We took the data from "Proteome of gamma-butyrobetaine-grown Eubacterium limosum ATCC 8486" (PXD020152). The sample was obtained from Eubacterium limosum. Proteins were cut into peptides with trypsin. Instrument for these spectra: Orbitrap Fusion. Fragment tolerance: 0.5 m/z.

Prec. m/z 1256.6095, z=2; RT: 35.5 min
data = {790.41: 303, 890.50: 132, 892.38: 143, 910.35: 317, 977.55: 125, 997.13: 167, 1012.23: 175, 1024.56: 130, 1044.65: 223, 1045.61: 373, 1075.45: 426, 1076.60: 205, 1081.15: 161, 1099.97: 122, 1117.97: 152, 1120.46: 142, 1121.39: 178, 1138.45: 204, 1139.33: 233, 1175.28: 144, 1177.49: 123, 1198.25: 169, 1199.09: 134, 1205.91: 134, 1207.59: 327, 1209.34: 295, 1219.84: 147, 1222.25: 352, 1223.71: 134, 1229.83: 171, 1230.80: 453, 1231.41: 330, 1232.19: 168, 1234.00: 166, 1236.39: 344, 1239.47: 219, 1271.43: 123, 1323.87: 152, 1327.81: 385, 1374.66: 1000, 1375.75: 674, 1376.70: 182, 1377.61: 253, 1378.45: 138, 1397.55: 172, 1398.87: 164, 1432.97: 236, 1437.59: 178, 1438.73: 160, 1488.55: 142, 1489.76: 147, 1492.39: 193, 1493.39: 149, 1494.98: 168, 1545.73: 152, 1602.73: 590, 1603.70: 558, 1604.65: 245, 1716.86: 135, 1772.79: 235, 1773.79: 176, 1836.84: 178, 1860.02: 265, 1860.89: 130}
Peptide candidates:
#1 TC(cam)EVYSGIGGNPTTGEVLSGLAAMK 90%
PTMs: carbamidomethylation on C2
Intensity explained: 41%
Bond coverage: 8 of 24
Measured neutral mass: 2511.204 Da
Marked peaks: 790.41 (y8); 892.38 (b8-H2O); 910.35 (b8); 1012.23 (y21++); 1075.45 (y11); 1076.60 (y11 M+1); 1120.46 (b11-H2O); 1121.39 (b11-NH3); 1138.45 (b11); 1374.66 (y14); 1375.75 (y14 M+1); 1437.59 (b14); 1438.73 (b14 M+1); 1545.73 (y16); 1602.73 (y17); 1603.70 (y17 M+1); 1772.79 (y19); 1773.79 (y19 M+1); 1860.02 (y20); 1860.89 (y20 M+1)